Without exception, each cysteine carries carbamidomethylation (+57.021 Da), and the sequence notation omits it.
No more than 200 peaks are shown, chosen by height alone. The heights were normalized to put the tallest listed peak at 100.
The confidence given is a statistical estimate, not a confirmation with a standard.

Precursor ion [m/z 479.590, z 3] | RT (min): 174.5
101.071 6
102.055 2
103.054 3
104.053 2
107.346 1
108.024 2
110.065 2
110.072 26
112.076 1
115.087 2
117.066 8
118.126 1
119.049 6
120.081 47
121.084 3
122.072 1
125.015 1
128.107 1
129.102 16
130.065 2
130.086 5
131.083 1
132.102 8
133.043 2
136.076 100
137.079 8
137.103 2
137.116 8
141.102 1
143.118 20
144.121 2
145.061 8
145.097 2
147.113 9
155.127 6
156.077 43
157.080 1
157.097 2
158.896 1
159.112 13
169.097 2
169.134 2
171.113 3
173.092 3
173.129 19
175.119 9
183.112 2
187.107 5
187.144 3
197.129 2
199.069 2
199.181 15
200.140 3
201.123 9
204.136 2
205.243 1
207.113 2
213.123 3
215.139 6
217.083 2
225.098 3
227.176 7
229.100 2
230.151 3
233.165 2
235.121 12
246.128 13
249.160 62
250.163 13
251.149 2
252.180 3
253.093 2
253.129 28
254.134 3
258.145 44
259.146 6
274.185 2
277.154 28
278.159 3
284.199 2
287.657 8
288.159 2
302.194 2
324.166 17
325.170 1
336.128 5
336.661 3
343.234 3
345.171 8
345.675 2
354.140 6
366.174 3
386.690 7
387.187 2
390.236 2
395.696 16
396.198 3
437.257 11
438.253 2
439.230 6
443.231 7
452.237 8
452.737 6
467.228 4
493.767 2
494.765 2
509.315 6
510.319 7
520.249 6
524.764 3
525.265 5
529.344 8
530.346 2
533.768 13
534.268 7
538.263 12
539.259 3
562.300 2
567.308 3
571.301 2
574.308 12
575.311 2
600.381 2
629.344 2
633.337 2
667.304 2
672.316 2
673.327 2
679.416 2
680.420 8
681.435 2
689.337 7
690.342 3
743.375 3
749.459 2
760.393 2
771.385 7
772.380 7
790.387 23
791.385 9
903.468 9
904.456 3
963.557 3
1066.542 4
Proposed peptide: SGLIYLTN(deam)HIAPH (prob. 99%)
Modified residues: deamidation on N8
Matched intensity: 64%
Cleavages seen: 10 of 12
Measured neutral mass: 1435.748 Da
Peak labels:
  110.072 imm. H
  117.066 a2
  136.076 imm. Y
  137.079 imm. Y iso1
  141.102 int. AP-28
  143.118 int. GL-28
  144.121 int. GL-28 iso1
  145.061 b2
  156.077 y1
  157.080 y1 iso1
  169.097 int. AP
  171.113 int. GL
  187.144 int. LT-28
  197.129 int. LT-18
  199.181 int. LI-28
  215.139 int. LT
  217.083 int. TN(deam)
  225.098 int. N(deam)H-28
  227.176 int. LI
  230.151 a3
  235.121 y2-18
  249.160 int. IY-28
  250.163 int. IY-28 iso1
  251.149 int. HI
  253.093 int. N(deam)H
  253.129 y2
  254.134 y2 iso1
  258.145 b3
  259.146 b3 iso1
  277.154 int. IY
  278.159 int. IY iso1
  284.199 int. GLI
  287.657 y5^2+
  288.159 y5^2+ iso1
  324.166 y3
  325.170 y3 iso1
  336.128 int. TN(deam)H-18
  336.661 y6-17^2+
  345.171 y6^2+
  345.675 y6^2+ iso1
  354.140 int. TN(deam)H
  366.174 int. N(deam)HI
  386.690 y7-18^2+
  387.187 y7-18^2+ iso1
  390.236 int. LIY
  395.696 y7^2+
  396.198 y7^2+ iso1
  443.231 y8-18^2+
  452.237 y8^2+
  452.737 y8^2+ iso1
  467.228 int. LTN(deam)H
  524.764 y9-18^2+
  533.768 y9^2+
  534.268 y9^2+ iso1
  574.308 y5
  575.311 y5 iso1
  672.316 y6-17
  689.337 y6
  690.342 y6 iso1
  790.387 y7
  791.385 y7 iso1
  903.468 y8

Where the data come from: The biological source of the sample is Homo sapiens. The fragmentation method was HCD.